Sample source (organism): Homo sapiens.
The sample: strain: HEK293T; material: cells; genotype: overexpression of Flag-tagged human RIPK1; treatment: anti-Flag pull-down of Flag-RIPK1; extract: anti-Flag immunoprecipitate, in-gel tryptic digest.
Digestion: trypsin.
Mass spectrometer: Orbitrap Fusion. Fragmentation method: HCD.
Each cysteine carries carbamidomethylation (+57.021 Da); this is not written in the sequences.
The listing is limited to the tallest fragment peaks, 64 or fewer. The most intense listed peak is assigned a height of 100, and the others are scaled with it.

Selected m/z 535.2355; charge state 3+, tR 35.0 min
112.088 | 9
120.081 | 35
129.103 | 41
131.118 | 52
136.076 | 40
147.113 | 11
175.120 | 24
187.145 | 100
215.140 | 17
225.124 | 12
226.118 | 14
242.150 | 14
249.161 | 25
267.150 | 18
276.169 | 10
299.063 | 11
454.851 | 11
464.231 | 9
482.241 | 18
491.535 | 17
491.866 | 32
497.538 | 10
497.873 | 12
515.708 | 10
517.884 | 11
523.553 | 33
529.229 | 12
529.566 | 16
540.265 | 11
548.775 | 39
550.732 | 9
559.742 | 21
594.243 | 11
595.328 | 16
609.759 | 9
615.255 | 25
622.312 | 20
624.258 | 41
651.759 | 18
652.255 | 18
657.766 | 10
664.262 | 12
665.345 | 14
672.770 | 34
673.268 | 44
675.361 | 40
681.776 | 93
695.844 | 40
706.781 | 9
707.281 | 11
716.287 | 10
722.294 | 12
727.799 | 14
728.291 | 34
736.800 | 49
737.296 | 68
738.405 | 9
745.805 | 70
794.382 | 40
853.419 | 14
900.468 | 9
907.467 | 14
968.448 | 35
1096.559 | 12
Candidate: LQDEANYHLYGSR, carrying a calcium ion in place of two protons (+37.947 Da) at an undetermined site (0.90)
Taxon: Homo sapiens
Observed mass: 1602.685 Da
Ion assignments:
  112.088 imm. R-NH3
  136.076 imm. Y
  175.120 y1
  225.124 b2-NH3
  242.150 b2
  454.851 y11³⁺
  464.231 y4-H2O
  482.241 y4
  497.538 y12³⁺
  497.873 y12³⁺ M+1
  529.229 p-H2O³⁺
  529.566 p-NH3³⁺
  595.328 y5
  615.255 y10-H2O²⁺
  624.258 y10²⁺
  672.770 y11-H2O²⁺
  673.268 y11-NH3²⁺
  681.776 y11²⁺
  706.781 b12-NH3²⁺
  707.281 b12-NH3²⁺ M+1
  736.800 y12-H2O²⁺
  737.296 y12-NH3²⁺
  745.805 y12²⁺